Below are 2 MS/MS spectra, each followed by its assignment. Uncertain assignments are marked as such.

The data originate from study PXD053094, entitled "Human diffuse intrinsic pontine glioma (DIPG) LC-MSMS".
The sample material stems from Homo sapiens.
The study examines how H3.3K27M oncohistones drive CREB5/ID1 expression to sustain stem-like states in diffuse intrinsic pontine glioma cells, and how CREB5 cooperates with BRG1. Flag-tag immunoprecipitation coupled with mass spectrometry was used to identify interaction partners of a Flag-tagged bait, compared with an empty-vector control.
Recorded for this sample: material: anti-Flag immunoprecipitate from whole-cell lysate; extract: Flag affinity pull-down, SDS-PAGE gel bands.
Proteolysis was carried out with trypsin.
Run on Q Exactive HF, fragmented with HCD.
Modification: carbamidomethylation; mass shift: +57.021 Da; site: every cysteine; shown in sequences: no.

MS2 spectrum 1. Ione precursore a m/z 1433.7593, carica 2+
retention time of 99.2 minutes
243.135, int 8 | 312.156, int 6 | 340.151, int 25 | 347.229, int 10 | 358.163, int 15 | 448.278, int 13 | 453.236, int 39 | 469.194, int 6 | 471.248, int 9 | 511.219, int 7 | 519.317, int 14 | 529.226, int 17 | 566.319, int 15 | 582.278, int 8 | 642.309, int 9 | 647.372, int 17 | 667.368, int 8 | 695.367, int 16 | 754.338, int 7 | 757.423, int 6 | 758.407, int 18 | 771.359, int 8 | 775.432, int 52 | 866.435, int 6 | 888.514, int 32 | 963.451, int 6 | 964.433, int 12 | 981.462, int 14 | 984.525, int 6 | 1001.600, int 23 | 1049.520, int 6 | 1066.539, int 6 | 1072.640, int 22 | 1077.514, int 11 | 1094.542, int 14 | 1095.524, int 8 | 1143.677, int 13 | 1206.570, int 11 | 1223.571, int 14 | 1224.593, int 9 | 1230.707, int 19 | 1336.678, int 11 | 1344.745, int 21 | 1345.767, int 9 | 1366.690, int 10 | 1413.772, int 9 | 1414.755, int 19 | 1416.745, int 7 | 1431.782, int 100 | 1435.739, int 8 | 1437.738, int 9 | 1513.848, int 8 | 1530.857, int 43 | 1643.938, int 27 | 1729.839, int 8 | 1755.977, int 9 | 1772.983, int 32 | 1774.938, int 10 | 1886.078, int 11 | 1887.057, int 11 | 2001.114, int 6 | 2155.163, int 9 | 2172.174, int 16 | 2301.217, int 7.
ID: D(-18.01)ELILEGNDIELVSNSAALIQQATTVK, 0.55; else DE(-18.01)LILEGNDIELVSNSAALIQQATTVK, 0.25
Same sequence; the site is what is uncertain.
Observed mass: 2865.504 Da
Annotation (first sequence): 347.229 [y3], 448.278 [y4], 519.317 [y5], 647.372 [y6], 775.432 [y7], 888.514 [y8], 1001.600 [y9], 1072.640 [y10], 1143.677 [y11], 1230.707 [y12], 1344.745 [y13], 1431.782 [y14], 1530.857 [y15], 1643.938 [y16], 1772.983 [y17], 1886.078 [y18], 2001.114 [y19], 2172.174 [y21], 2301.217 [y22], 340.151 [b3], 453.236 [b4], 566.319 [b5], 695.367 [b6], 866.435 [b8], 981.462 [b9], 1094.542 [b10], 1223.571 [b11], 1336.678 [b12], 1435.739 [b13], 757.423 [y7-H2O], 758.407 [y7-NH3], 1413.772 [y14-H2O], 1414.755 [y14-NH3], 1513.848 [y15-NH3], 1755.977 [y17-NH3], 2155.163 [y21-NH3], 963.451 [b9-H2O], 964.433 [b9-NH3], 1077.514 [b10-NH3], 1206.570 [b11-NH3], 312.156 [a3], 667.368 [a6], 1066.539 [a10], 243.135 [int. EL], 358.163 [int. DIE], 471.248 [int. DIEL]

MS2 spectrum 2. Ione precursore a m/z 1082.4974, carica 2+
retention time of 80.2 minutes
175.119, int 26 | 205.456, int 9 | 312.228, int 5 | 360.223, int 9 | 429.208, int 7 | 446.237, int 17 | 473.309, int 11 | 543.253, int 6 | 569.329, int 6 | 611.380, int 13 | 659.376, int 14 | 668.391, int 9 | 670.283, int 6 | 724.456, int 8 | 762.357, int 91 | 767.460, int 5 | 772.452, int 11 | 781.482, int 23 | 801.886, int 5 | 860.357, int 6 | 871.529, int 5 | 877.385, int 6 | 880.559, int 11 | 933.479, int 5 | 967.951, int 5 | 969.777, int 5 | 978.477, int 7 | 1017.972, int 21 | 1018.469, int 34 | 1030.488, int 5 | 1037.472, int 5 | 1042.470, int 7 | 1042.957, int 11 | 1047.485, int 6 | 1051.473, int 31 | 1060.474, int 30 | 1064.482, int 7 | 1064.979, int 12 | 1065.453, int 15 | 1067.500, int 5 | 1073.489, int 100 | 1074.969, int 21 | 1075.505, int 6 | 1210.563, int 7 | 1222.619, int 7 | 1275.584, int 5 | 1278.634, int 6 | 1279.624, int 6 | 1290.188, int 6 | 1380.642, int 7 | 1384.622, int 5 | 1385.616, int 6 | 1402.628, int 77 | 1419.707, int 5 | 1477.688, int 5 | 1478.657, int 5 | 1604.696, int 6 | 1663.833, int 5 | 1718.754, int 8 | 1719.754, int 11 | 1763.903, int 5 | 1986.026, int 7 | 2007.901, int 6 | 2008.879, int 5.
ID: ETFGVNNAVYGIDAMNPSSR with a sodium ion in place of a proton (+21.982 Da); the site is not settled, 0.40
Observed mass: 2162.980 Da
Annotation: 175.119 [y1], 446.237 [y4], 762.357 [y7], 877.385 [y8], 1047.485 [y10], 1210.563 [y11], 670.283 [b6], 1402.628 [b13], 1604.696 [b15], 1718.754 [b16], 429.208 [y4-NH3], 543.253 [y5-NH3], 860.357 [y8-NH3], 1477.688 [y14-NH3], 1384.622 [b13-H2O], 1073.489 [p-H2O^2], 1385.616 [b13-H2O isotope], 1719.754 [b16 isotope]